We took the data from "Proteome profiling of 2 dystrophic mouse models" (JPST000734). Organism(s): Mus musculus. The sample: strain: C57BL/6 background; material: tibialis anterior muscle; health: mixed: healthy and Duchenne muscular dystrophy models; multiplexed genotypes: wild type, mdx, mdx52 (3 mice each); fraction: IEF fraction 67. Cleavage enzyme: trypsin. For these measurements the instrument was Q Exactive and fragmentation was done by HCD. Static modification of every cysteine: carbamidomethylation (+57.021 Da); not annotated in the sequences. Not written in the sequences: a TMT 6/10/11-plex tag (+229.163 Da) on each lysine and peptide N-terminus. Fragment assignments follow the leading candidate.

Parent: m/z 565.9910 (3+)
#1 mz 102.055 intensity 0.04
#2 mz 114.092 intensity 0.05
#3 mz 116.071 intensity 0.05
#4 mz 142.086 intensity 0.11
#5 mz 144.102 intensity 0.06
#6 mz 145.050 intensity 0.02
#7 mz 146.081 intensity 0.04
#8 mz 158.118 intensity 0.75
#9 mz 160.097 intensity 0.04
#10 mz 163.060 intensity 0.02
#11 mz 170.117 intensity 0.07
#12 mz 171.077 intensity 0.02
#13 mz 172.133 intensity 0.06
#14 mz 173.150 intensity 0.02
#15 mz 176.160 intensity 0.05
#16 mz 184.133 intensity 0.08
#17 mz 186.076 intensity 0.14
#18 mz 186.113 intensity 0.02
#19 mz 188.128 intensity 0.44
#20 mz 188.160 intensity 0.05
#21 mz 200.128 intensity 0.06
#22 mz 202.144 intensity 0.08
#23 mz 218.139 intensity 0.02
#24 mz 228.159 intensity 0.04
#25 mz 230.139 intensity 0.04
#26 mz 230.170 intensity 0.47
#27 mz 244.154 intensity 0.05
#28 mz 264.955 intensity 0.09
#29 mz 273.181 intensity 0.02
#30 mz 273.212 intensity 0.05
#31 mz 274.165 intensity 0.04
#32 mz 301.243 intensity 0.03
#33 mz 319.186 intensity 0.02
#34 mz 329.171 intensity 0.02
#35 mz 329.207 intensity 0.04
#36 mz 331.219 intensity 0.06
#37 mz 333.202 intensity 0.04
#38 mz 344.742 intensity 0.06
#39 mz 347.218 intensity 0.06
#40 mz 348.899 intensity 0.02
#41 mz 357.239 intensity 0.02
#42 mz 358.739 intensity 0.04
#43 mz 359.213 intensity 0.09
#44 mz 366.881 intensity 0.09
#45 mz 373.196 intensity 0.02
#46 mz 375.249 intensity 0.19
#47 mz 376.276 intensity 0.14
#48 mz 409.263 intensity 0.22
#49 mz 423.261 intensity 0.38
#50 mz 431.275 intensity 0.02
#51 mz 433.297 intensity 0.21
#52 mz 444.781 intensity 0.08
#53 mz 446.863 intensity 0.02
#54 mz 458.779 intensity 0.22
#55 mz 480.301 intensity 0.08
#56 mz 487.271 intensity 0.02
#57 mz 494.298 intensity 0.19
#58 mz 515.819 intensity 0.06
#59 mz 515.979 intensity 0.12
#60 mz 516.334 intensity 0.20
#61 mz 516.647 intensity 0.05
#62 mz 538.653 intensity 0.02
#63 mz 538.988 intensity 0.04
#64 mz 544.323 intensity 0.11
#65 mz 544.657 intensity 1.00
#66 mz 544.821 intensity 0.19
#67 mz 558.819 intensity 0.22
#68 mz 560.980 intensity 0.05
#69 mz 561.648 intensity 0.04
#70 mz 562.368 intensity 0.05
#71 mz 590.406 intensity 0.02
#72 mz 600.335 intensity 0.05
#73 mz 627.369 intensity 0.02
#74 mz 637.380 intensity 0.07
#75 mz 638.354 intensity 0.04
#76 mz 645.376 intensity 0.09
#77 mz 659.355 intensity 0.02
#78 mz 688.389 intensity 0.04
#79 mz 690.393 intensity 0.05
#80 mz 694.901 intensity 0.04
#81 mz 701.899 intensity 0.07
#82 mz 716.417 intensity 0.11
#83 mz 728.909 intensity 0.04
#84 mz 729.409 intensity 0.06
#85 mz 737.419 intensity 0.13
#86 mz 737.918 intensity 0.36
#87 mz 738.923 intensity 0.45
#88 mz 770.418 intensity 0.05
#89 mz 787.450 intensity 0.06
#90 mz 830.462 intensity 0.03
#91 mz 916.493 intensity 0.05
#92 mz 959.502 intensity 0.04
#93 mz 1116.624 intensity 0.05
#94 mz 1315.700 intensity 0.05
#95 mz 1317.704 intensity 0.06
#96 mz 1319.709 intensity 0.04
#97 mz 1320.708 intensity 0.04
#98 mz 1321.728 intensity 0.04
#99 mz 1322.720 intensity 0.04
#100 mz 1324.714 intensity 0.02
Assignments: y1+ at 376.276, y2+ at 433.297, b1+ at 359.213, b2++ at 358.739, b3++ at 423.261, b4++ at 458.779, b5++ at 494.298, b6+ at 1116.624, b6++ at 558.819, y3-CH4SO+ at 516.334, y4-CH4SO+ at 645.376, y5-CH4SO+ at 716.417, y6-CH4SO+ at 787.450, y7-CH4SO+ at 916.493, a1+ at 331.219, prec-CH4SO+++ at 544.657, imm. E at 102.055, whole tag at 230.170
Suggested sequence: EKEAAEM[Oxidation]GK
Match confidence: very strong
Close rivals: none found
Modifications: oxidation on M7
Theoretical neutral mass: 1694.9482 Da
Precursor mass error: +1.8 ppm
Bonds covered: 8 of 8
Specificity: one end was not made by the enzyme
Order taken from the database: none